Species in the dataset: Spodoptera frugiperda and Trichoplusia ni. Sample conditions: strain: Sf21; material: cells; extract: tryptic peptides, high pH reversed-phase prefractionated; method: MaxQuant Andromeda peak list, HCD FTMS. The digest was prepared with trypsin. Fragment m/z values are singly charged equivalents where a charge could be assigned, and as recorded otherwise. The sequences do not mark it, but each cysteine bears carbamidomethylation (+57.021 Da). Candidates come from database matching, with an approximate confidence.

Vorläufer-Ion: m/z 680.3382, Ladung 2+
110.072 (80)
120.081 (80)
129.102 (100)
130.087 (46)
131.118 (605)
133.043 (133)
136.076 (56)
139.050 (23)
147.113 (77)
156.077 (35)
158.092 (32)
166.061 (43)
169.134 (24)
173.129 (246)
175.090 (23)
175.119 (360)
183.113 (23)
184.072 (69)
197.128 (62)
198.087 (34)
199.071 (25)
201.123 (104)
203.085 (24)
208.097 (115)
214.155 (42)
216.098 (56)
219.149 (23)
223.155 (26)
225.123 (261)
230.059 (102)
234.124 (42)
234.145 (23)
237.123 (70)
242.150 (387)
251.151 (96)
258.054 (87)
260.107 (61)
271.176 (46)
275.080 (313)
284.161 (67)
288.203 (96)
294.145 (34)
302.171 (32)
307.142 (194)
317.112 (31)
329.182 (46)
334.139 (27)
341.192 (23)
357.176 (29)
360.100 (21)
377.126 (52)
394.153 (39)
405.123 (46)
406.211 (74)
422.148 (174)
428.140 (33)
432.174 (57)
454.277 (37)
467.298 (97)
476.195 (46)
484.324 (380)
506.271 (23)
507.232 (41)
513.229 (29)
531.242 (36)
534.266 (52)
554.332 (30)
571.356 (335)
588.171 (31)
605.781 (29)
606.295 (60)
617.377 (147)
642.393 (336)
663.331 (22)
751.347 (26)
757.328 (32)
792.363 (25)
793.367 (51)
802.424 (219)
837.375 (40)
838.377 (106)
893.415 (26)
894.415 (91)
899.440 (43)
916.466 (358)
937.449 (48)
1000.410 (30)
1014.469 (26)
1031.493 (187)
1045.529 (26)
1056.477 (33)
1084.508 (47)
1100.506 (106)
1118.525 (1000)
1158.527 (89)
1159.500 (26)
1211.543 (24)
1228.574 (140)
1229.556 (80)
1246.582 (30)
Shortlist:
  LQSDNCASPVLR (99%)
Modifications: only the fixed ones; Formula: C55H94N18O20S; Precursor error: +0.4 ppm; Cleavages seen: 10 of 11; Source protein: SFRICE_006025 (LOC126911514, A0A2H1WWA6); Location: 120-131; Protein's organism: Spodoptera frugiperda; Order taken from the database: P9-V10
Peak annotations: 133.043 [imm. C(cam)], 158.092 [y1-NH3], 169.134 [internal-PV-CO], 175.119 [y1], 197.128 [internal-PV], 198.087 [internal-QS-H2O], 214.155 [a2], 216.098 [internal-QS], 225.123 [b2-NH3], 242.150 [b2], 271.176 [y2-NH3], 275.080 [internal-NC], 284.161 [internal-SPV], 288.203 [y2], 329.182 [b3], 467.298 [y4-NH3], 484.324 [y4], 554.332 [y5-NH3], 571.356 [y5], 642.393 [y6], 802.424 [y7], 899.440 [y8-NH3], 916.466 [y8], 1014.469 [y9-NH3], 1031.493 [y9], 1100.506 [y10-H2O], 1118.525 [y10], 1228.574 [y11-H2O], 1229.556 [y11-NH3], 1246.582 [y11]